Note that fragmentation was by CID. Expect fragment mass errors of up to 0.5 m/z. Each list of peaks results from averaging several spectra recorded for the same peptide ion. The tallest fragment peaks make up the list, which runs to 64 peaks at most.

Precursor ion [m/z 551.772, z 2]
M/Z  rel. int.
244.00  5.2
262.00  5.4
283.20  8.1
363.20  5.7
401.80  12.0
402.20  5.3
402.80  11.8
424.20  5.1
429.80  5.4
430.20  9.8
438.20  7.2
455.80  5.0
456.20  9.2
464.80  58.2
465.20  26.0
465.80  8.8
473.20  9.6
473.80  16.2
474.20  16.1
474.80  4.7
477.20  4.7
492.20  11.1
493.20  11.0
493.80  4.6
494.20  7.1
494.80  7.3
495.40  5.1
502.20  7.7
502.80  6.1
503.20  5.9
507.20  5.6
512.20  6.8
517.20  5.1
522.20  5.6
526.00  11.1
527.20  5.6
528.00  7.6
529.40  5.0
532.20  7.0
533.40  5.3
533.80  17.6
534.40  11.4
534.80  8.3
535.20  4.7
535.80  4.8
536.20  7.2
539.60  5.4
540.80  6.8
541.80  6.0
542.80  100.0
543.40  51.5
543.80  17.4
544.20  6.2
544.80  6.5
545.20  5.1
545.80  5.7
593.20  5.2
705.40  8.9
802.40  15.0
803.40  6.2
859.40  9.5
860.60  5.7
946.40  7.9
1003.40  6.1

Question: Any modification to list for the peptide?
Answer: None to report.

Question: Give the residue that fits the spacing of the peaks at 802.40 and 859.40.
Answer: The separation is 57.00, consistent with glycine (G) at residue mass 57.02.

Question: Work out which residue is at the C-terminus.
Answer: The residue is lysine (K).

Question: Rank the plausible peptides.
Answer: {"VGSGPNVETDK": "99%"}

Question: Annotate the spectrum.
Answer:
ion	m/z
p-H2O²⁺	542.80
y9-H2O²⁺	464.80
y9²⁺	473.80
y7	802.40
y7²⁺	401.80
y4	492.20
y8²⁺	430.20
y8	859.40
y6	705.40
b4-H2O	283.20
y9	946.40
y10²⁺	502.20
b6	512.20
y7+i	803.40
y10	1003.40
y8+i	860.60
y3	363.20
y2	262.00
b7-H2O	593.20

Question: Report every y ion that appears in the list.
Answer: y2, y3, y4, y6, y7, y8, y9 and y10.

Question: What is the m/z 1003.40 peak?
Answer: You are looking at y10 at m/z 1003.40, which corresponds to the last 10 residues (GSGPNVETDK), charge 1+.

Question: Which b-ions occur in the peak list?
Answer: b6.